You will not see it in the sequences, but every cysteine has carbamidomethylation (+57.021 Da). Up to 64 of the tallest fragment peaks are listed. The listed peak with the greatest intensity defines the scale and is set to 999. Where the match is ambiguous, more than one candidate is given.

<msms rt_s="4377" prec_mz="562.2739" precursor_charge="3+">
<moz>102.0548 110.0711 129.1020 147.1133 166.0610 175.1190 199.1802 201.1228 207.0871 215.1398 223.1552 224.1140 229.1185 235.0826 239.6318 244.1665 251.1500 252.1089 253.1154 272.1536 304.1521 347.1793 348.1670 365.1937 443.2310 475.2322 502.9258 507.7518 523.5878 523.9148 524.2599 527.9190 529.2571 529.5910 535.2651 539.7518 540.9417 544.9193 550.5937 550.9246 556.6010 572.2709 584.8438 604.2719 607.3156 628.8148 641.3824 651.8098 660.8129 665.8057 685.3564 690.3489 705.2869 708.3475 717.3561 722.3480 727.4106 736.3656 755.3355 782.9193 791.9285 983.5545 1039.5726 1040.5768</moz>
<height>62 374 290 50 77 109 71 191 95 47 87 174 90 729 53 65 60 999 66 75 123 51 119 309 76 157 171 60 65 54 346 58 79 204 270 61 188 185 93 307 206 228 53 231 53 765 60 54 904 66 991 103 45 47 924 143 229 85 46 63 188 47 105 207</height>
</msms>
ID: NHLIEEINDEM[+15.9949]RR
Reliability: 0.99
Theoretical neutral mass: 1683.7999 Da | Precursor mass error: +0.0 ppm | Share of listed intensity explained: 65% | Cleavages seen: 8 of 12 | Measured neutral mass: 1683.800 Da | Order taken from the database: I4-E5, I7-D9, M11-R12
Annotated peaks: 252.1089 [b2] | 685.3564 [y11-CH4SO²⁺] | 717.3561 [y11²⁺] | 660.8129 [y10²⁺] | 628.8148 [y10-CH4SO²⁺] | 235.0826 [b2-NH3] | 110.0711 [immonium H] | 524.2599 [y12³⁺] | 365.1937 [b3] | 556.6010 [precursor-NH3³⁺] | 540.9417 [precursor-CH4SO³⁺] | 224.1140 [a2] | 475.2322 [y7²⁺] | 304.1521 [y4²⁺] | 348.1670 [b3-NH3] | 175.1190 [y1] | 223.1552 [int. HL-CO] | 736.3656 [b6] | 443.2310 [y7-CH4SO²⁺] | 272.1536 [y4-CH4SO²⁺] | 102.0548 [immonium E] | 251.1500 [int. HL] | 651.8098 [y10-H2O²⁺] | 607.3156 [b5] | 239.6318 [y3²⁺] | 347.1793 [b3-H2O] | 708.3475 [y11-H2O²⁺]

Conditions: Species: Homo sapiens. Cleaved with trypsin. The method of fragmentation was HCD.